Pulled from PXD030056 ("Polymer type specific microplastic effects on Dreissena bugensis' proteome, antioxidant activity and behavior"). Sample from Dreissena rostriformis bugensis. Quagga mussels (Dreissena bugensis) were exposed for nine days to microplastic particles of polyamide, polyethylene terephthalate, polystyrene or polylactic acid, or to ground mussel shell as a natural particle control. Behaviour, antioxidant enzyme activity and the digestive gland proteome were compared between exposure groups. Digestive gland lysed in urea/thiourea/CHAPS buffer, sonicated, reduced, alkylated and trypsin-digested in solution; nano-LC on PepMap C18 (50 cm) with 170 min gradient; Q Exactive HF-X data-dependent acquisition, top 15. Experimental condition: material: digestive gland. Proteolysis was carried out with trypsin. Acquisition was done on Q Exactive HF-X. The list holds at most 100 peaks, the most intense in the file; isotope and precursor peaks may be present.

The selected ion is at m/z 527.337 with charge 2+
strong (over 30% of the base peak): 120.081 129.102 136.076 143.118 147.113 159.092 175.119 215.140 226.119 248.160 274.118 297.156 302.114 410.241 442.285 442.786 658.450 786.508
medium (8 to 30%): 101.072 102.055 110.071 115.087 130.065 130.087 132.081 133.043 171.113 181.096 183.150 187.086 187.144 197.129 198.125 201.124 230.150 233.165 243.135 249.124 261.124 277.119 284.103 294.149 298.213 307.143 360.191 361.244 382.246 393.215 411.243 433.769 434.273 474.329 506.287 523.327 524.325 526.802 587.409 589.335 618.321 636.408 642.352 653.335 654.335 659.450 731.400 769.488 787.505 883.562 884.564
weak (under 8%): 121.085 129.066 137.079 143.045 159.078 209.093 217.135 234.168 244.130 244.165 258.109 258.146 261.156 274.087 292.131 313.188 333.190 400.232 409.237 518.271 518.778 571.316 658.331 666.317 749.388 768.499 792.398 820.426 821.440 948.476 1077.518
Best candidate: GIPQAIILTK (0.99)
Modifications: none | Chemical formula: C49H88N12O13 | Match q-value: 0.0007 | Source protein: TLDc domain-containing protein (DPMN_065761, A0A9D3YWJ6) | Protein positions: 369-378 | Order taken from the database: G1-I2
Peak identities: {"101.072": "imm(Q)", "129.102": "y1-18", "130.087": "y1-17", "143.118": "a2", "147.113": "y1", "171.113": "b2", "230.150": "y2-18", "248.160": "y2", "297.156": "internal PQA", "298.213": "internal AII", "313.188": "internal QAI", "361.244": "y3", "410.241": "internal IPQA", "411.243": "internal IPQA+i", "433.769": "y8-17^2", "434.273": "y8-17^2+i", "442.285": "y8^2", "442.786": "y8^2+i", "474.329": "y4", "523.327": "internal PQAII", "524.325": "internal PQAII+i", "587.409": "y5", "636.408": "internal PQAIIL", "658.450": "y6", "659.450": "y6+i", "768.499": "y7-18", "769.488": "y7-17", "786.508": "y7", "787.505": "y7+i", "883.562": "y8", "884.564": "y8+i"}